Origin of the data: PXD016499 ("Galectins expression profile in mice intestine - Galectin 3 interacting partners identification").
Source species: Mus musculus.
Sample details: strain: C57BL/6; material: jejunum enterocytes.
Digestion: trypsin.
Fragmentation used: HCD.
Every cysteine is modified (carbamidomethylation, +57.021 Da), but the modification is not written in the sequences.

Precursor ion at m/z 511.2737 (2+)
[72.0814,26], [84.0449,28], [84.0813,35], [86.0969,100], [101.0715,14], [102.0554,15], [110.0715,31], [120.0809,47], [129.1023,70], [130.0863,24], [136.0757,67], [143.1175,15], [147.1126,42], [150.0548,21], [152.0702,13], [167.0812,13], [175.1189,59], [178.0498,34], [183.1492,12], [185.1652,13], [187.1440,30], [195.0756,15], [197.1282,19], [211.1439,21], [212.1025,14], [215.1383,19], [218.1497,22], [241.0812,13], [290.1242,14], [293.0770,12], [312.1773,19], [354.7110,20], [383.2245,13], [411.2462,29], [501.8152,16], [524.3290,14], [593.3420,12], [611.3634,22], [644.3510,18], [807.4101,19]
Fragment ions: 175.1189 is y(1) +R, 644.3510 is y(5), 807.4101 is y(6) +Y, 215.1383 is b(2) +LT, 197.1282 is b(2)-H2O, 187.1440 is a(2), 84.0449 is Q-NH3 immonium, 86.0969 is L/I immonium, 101.0715 is Q immonium, 136.0757 is Y immonium
Candidate sequences:
1. LTYNQLNR	90%
Modified residues: none; Formula: C44H72N14O14; Calculated monoisotopic mass: 1020.5352 Da; Mass error: -2.3 ppm; Explained intensity: 36%; Source protein: Na(+)/H(+) exchange regulatory cofactor NHE-RF4 (Nherf4, Q99MJ6); Precursor neutral mass: 1020.533 Da